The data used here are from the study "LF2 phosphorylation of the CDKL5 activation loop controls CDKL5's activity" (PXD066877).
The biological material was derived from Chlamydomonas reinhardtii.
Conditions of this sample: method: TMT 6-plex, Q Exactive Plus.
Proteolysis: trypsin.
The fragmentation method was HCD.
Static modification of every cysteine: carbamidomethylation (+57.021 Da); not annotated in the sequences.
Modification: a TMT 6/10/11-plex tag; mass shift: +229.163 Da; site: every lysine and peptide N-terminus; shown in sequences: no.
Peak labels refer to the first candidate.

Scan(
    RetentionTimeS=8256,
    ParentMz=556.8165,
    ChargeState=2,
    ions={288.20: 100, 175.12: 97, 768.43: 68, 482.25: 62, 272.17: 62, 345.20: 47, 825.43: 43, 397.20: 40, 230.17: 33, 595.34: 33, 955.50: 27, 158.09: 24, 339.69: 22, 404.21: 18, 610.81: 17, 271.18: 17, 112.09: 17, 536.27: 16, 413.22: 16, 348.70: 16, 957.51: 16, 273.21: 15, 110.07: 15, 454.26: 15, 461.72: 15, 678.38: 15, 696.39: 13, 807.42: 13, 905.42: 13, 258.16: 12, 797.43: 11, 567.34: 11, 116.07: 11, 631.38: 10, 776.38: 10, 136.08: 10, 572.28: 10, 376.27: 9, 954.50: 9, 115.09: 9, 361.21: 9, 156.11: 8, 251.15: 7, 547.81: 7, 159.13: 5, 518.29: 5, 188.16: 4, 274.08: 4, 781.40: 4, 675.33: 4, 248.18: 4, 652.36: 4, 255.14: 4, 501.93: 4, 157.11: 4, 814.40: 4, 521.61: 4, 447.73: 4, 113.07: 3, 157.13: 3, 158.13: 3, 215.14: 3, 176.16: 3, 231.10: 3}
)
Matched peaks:
mz,ion
175.12,y1 +R
288.20,y2 +I
518.29,y4 +TE
631.38,y5 +I
768.43,y6 +H
345.20,b1 +D
482.25,b2 +H
595.34,b3 +I
696.39,b4 +T
348.70,b4(2+)
825.43,b5 +E
413.22,b5(2+)
157.11,y1-H2O
158.09,y1-NH3
271.18,y2-NH3
678.38,b4-H2O
339.69,b4-H2O(2+)
807.42,b5-H2O
404.21,b5-H2O(2+)
454.26,a2
567.34,a3
797.43,a5
547.81,p-H2O(2+)
215.14,int(IT)
231.10,int(TE)
251.15,int(HI)
110.07,imm(H)
112.09,imm(R-NH3)
230.17,intact tag
Possible peptides:
- DHITEIR 0.99
Modifications: only the fixed ones
Molecular formula: C45[13C]4H82N13[15N]O15
Calculated mass: 1111.6189 Da
Precursor mass error: -0.4 ppm
Bond coverage: 6 of 6